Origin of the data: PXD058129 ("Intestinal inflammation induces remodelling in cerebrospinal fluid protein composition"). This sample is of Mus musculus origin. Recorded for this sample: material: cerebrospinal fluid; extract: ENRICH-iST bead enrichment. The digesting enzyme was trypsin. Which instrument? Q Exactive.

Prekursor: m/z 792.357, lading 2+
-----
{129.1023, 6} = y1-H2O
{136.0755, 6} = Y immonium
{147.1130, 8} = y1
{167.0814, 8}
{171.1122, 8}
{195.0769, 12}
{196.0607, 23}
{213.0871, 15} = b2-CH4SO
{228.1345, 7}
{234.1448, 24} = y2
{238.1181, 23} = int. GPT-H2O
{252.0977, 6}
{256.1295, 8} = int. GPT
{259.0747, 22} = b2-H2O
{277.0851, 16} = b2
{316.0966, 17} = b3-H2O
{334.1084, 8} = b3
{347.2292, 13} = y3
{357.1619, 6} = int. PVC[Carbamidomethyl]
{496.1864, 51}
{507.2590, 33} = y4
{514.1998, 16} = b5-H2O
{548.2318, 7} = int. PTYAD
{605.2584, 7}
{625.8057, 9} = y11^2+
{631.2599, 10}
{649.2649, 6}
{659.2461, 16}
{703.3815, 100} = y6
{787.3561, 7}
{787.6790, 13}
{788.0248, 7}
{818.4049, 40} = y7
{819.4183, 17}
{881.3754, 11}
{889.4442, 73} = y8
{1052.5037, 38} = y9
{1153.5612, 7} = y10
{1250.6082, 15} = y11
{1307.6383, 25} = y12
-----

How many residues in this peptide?
14 residues in total.

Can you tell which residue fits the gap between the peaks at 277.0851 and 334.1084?
A difference of 57.0233 is observed; it matches glycine (G), residue mass 57.0215.

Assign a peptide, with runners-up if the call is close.
1. EM[Oxidation]GPTYADPVC[Carbamidomethyl]LSK [99%]

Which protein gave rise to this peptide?
Ceruloplasmin (Cp, Q61147), residues 519 to 532.

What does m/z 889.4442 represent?
The peak at m/z 889.4442 is assigned to y8, which represents the last 8 residues (ADPVCLSK), charge 1+.